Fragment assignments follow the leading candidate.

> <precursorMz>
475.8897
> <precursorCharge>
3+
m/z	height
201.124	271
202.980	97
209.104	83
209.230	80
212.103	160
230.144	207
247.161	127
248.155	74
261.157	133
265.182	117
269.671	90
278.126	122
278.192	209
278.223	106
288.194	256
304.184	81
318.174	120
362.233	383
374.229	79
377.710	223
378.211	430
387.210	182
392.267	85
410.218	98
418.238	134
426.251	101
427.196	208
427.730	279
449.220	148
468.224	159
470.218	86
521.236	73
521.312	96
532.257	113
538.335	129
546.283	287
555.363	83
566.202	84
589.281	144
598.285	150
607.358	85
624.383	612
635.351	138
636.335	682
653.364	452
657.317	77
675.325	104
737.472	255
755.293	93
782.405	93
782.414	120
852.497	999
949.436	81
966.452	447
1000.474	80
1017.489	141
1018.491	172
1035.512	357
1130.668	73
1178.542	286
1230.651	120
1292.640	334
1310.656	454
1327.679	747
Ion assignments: 248.16 -> y2-NH3; 261.16 -> b4-NH3²⁺; 265.18 -> y2; 269.67 -> b4²⁺; 278.22 -> b2-NH3; 362.23 -> y3; 392.27 -> b3-NH3; 449.22 -> b7²⁺; 470.22 -> precursor-NH3³⁺; 521.24 -> internal-R[+6.0201]NED; 521.31 -> b4-NH3; 532.26 -> b9-H3PO4²⁺; 538.34 -> b4; 546.28 -> y5-H3PO4; 589.28 -> b10-H3PO4²⁺; 598.29 -> y10-H3PO4²⁺; 635.35 -> b5-H2O; 636.34 -> b5-NH3; 653.36 -> b5; 675.33 -> y6-H3PO4; 755.29 -> y6-H2O; 782.41 -> b6; 966.45 -> b8-H3PO4
Best candidate: K[+4.0251]R[+6.0201]NEDEDS[+79.9663]PNK[+4.0251]
Match confidence: very high
Not ruled out: none in contention
Mods: a SILAC label on K1, a heavy SILAC label on R2, phosphorylation on S8 and a SILAC label on K11 | Formula: C46[13C]6H79[2H]8N18O26P | Calculated monoisotopic mass: 1424.6480 Da | Explained intensity: 32% | Bonds covered: 6 of 10 | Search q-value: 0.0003 | Organism: Homo sapiens | Neutral mass: 1424.647 Da

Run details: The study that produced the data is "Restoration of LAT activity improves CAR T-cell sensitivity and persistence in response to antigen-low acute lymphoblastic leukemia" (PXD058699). Organism of origin: Homo sapiens. Digestion was done with trypsin. The instrument used was Q Exactive HF-X. The software merged each recognised isotope cluster into one peak at charge 1.